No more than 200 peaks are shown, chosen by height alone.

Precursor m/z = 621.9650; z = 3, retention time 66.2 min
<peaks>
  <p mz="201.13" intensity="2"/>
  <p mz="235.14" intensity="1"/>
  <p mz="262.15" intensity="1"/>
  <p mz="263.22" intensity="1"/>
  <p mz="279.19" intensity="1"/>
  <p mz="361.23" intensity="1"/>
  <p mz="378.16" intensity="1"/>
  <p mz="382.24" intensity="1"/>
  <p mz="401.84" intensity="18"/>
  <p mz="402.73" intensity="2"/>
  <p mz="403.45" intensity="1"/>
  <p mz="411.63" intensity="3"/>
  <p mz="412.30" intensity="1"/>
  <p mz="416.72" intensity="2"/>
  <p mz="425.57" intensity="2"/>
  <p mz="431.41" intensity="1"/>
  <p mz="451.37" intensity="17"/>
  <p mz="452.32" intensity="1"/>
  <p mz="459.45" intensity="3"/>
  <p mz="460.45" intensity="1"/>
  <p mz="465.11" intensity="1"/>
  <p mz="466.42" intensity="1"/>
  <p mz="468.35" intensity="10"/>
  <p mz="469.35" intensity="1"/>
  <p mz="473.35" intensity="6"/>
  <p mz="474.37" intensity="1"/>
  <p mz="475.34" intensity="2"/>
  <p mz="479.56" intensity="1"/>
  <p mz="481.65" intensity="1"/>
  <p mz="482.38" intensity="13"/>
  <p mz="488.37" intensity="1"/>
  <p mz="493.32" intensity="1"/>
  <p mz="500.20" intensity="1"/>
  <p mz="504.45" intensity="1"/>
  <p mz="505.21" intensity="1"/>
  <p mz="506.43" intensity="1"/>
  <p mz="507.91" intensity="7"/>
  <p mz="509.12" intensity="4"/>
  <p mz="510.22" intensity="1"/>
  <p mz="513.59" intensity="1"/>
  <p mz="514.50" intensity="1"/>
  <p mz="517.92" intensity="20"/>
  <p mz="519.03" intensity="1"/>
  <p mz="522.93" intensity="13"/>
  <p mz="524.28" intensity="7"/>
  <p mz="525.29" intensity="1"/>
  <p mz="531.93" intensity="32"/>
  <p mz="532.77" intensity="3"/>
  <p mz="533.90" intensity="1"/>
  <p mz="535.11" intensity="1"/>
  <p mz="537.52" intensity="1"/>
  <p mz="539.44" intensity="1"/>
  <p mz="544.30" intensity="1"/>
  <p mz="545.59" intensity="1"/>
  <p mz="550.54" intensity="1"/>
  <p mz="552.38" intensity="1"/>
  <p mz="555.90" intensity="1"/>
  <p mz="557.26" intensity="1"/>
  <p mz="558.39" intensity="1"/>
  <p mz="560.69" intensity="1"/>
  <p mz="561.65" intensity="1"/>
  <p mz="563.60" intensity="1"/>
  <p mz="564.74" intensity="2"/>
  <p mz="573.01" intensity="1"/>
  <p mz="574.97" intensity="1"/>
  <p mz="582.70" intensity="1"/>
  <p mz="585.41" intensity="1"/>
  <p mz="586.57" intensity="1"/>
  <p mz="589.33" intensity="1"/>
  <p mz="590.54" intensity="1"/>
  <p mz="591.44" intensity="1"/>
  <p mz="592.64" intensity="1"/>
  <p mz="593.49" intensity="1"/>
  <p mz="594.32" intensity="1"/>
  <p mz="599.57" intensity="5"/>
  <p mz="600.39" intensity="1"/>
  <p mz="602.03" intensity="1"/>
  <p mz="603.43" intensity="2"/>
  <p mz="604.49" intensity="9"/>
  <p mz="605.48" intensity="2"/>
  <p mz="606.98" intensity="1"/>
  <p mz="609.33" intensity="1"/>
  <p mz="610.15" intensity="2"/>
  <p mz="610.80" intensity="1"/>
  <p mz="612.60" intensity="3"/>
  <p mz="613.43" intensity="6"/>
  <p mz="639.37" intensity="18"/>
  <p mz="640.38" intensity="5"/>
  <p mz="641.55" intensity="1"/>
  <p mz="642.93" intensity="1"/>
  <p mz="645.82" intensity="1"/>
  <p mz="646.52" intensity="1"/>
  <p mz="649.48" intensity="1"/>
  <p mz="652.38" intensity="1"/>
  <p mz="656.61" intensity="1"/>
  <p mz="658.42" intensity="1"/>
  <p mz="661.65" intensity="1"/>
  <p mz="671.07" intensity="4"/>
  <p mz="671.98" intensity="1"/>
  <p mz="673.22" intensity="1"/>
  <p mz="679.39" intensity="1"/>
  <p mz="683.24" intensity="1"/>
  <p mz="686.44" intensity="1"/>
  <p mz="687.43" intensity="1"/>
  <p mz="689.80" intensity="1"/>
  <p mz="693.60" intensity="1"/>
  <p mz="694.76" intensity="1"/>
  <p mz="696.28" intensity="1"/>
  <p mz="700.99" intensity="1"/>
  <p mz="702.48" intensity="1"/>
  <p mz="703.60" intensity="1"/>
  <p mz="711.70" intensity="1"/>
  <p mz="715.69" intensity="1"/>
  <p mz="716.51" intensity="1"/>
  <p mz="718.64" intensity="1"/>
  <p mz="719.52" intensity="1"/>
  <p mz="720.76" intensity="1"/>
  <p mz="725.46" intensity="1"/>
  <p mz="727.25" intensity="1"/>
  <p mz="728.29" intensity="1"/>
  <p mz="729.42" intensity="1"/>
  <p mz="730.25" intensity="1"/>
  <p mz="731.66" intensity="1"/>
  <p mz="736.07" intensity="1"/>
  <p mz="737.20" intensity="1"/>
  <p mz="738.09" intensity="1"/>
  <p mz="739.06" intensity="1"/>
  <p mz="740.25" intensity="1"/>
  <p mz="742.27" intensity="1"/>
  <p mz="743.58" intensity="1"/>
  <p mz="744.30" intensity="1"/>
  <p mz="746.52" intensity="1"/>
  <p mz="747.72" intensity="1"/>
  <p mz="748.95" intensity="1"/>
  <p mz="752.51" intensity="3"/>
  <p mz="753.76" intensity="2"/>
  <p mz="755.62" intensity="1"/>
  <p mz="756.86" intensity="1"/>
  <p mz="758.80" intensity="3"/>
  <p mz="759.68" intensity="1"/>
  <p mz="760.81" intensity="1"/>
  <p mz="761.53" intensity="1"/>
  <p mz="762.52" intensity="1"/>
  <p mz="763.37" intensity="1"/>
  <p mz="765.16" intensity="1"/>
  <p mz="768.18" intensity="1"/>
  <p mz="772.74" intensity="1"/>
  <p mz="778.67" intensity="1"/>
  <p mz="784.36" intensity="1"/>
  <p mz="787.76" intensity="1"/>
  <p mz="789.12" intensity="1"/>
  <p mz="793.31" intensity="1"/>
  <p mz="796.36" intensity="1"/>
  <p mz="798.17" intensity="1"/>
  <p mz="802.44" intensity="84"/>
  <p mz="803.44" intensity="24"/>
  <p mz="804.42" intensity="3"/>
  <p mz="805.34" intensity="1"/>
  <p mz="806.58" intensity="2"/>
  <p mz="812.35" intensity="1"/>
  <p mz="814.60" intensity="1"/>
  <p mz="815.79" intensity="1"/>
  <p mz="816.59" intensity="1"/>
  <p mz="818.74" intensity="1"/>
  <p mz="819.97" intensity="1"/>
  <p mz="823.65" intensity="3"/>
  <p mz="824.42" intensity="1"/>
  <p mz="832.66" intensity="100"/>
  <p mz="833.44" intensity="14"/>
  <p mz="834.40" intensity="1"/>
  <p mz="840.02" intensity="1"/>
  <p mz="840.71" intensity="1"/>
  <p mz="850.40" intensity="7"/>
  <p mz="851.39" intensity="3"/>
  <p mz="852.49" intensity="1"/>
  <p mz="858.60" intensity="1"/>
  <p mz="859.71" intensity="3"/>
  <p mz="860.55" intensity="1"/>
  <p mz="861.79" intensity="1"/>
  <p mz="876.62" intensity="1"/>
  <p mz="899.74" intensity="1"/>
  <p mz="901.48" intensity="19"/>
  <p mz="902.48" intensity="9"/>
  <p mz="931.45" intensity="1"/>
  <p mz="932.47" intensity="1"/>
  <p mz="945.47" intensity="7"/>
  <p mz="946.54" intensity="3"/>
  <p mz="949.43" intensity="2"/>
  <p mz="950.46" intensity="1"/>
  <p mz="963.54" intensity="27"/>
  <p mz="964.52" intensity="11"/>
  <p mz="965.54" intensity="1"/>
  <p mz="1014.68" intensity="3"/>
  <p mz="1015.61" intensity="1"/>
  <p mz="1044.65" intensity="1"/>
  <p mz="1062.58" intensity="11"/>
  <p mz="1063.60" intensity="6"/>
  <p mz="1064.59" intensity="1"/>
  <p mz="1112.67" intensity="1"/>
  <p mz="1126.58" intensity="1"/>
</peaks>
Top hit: SIFDHSYLVYDYVDK [0.99]
Mods: none | Chemical formula: C88H122N18O27 | Theoretical neutral mass: 1862.8727 Da | Share of listed intensity explained: 72% | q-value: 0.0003 | Measured neutral mass: 1862.873 Da | Residues the ladder does not order: S1-I2, H5-Y7, V13-D14
Annotated peaks:
y13(2+)	832.66
y6	802.44
b9(2+)	531.93
b8	963.54
y6 iso1	803.44
y7	901.48
y5	639.37
y6(2+)	401.84
y7(2+)	451.37
b8(2+)	482.38
b9-H2O(2+)	522.93
b9	1062.58
b8 iso1	964.52
y11(3+)	468.35
b10-H2O(2+)	604.49
y7 iso1	902.48
b7	850.40
y8(2+)	507.91
b8-H2O	945.47
y4	524.28
b9 iso1	1063.60
b8-H2O(2+)	473.35
b10(2+)	613.43
y5 iso1	640.38
b11(2+)	671.07
b14(2+)	859.71
b12(2+)	752.51
y8	1014.68
y12(2+)	758.80
b8-H2O iso1	946.54
b7 iso1	851.39
b2	201.13
y8 iso1	1015.61
y4 iso1	525.29

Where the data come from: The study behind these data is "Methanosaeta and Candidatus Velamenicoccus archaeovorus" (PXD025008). The enzyme used for digestion was trypsin. Instrument and fragmentation method: LTQ Orbitrap Velos, CID. Fragment masses are of low resolution, good to about 0.5 m/z.